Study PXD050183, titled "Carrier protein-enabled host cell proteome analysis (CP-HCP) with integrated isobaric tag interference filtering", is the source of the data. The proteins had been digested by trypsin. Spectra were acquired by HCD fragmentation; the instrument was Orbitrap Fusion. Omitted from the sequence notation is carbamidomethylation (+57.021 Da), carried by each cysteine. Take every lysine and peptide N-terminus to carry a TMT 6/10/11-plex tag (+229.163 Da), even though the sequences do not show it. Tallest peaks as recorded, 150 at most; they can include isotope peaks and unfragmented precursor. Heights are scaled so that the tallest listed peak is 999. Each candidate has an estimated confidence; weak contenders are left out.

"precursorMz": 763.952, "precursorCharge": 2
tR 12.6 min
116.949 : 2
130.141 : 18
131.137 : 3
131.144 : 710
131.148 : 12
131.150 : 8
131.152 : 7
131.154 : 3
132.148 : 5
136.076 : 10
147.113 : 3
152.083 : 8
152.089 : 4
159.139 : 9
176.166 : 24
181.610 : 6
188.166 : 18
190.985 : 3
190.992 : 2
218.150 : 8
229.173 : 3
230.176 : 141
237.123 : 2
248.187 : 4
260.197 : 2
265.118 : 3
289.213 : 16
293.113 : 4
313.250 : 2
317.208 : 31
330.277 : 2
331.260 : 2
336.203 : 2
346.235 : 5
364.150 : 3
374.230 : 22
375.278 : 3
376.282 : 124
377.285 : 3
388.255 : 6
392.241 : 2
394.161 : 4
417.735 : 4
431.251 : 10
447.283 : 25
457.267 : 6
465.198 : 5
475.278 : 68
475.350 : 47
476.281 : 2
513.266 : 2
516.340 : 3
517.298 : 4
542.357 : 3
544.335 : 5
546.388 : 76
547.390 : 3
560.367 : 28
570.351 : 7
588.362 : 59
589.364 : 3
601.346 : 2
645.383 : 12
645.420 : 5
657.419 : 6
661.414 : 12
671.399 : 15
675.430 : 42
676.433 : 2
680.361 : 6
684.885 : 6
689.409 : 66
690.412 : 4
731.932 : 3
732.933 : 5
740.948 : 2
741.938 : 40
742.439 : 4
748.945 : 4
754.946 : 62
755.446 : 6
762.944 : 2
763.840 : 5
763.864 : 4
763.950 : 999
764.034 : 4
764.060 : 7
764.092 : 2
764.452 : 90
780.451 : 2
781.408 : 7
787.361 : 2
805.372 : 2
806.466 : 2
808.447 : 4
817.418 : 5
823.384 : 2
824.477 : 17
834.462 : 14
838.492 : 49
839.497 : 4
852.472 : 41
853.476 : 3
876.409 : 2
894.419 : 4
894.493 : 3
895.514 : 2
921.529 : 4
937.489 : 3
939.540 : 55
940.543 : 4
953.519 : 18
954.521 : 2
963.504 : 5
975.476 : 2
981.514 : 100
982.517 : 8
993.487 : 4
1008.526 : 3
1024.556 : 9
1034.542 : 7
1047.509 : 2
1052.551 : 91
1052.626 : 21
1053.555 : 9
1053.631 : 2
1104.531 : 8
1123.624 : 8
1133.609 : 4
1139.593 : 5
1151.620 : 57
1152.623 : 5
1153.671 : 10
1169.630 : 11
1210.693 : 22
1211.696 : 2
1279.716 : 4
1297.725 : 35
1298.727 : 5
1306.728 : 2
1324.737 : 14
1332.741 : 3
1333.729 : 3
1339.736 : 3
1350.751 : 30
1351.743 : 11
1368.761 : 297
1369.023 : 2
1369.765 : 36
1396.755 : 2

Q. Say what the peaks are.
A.
130.141	tag reporter
131.137	tag reporter
131.144	tag reporter
131.148	tag reporter
131.150	tag reporter
136.076	imm Y
237.123	internal TY-CO
265.118	internal TY
289.213	a1
293.113	internal YE
317.208	b1
346.235	a2
364.150	internal YEA
374.230	b2
376.282	y1
377.285	y1 isotope
394.161	internal TYE
447.283	a3
457.267	b3-H2O
465.198	internal TYEA
475.278	b3
475.350	y2
476.281	b3 isotope
546.388	y3
547.390	y3 isotope
560.367	a4
570.351	b4-H2O
588.362	b4
589.364	b4 isotope
657.419	y4-H2O
661.414	a5
671.399	b5-H2O
675.430	y4
676.433	y4 isotope
689.409	b5
690.412	b5 isotope
754.946	precursor-H2O++
755.446	precursor-H2O++ isotope
763.950	precursor++
824.477	a6
834.462	b6-H2O
838.492	y5
839.497	y5 isotope
852.472	b6
853.476	b6 isotope
921.529	y6-H2O
939.540	y6
940.543	y6 isotope
953.519	a7
954.521	a7 isotope
963.504	b7-H2O
981.514	b7
982.517	b7 isotope
1024.556	a8
1034.542	b8-H2O
1052.551	b8
1052.626	y7
1053.555	b8 isotope
1053.631	y7 isotope
1123.624	a9
1133.609	b9-H2O
1151.620	b9
1152.623	b9 isotope
1153.671	y8
1210.693	y9
1211.696	y9 isotope

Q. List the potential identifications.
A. SGTLTYEAVK (very high, 99%)

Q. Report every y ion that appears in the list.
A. y1, y2, y3, y4, y5, y6, y7, y8 and y9.

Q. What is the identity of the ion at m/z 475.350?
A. m/z 475.350 is assigned as y2, that is, the last 2 residues (VK), charge 1+.

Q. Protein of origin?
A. Succinate--CoA ligase [ADP-forming] subunit alpha (sucD, P0AGF1), residues 154 to 163.

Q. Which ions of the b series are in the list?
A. b1, b2, b3, b4, b5, b6, b7, b8 and b9.